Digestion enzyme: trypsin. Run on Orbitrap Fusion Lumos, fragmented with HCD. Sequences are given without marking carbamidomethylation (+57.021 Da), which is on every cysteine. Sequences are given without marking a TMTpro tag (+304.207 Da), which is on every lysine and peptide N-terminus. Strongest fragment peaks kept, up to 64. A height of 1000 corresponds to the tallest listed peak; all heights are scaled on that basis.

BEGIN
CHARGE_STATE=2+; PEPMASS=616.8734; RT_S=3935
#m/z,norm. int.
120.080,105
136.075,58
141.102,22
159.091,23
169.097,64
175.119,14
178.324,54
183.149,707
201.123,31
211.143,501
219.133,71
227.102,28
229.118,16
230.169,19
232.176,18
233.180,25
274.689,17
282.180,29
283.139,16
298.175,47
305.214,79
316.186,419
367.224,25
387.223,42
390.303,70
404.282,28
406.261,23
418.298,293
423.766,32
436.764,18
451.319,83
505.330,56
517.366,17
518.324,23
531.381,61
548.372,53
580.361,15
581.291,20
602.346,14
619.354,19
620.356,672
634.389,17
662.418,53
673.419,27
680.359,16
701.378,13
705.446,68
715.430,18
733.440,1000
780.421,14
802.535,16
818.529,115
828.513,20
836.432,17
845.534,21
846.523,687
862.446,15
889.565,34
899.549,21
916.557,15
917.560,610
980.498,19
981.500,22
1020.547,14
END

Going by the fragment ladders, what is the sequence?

For precursor m/z 616.8734 and charge 2+: neutral mass 1231.732 Da.

Stepping through the y ions from the C-terminus, beginning from water plus a proton (19.018):
y2 219.133: +200.115 = possibly L/I + S, or T + V
y3 316.186: +97.053 = P
y4 387.223: +71.037 = A
The whole peptide (MH+) lies 845.52 above the last y ion, matching a gap of unknown composition

We read the b series from the N-terminus, starting from a proton (1.007):
b1 418.298: +417.291 = L/I with the terminal +304.21
b2 505.330: +87.032 = S
b3 620.356: +115.026 = D
b4 733.440: +113.084 = L/I
b5 846.523: +113.083 = L/I
b6 917.560: +71.037 = A
Subtracting water and the last b ion from MH+: 297.17 = a gap of unknown composition

The steps fix LSDLLAP[200.115], where a mass stands for residues that they leave open. Read L as L or I.

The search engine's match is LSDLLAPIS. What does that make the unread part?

IS accounts for the 200.115 gap (calc. 200.116).
Whole peptide: calculated 1231.735 Da, measured 1231.732.

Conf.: firm, 99%
Marked peaks: y2 = 219.133, y3 = 316.186, y4 = 387.223, b1 = 418.298, b2 = 505.330, b3 = 620.356, b4 = 733.440, b5 = 846.523, b6 = 917.560, y2-H2O = 201.123, y3-H2O = 298.175, b3-H2O = 602.346, b4-H2O = 715.430, b5-H2O = 828.513, b6-H2O = 899.549, a1 = 390.303, a4 = 705.446, a5 = 818.529, a6 = 889.565, AP-CO internal = 141.102, AP internal = 169.097, PI-CO internal = 183.149, PI internal = 211.143, DL internal = 229.118, LAP internal = 282.180, intact tag = 305.214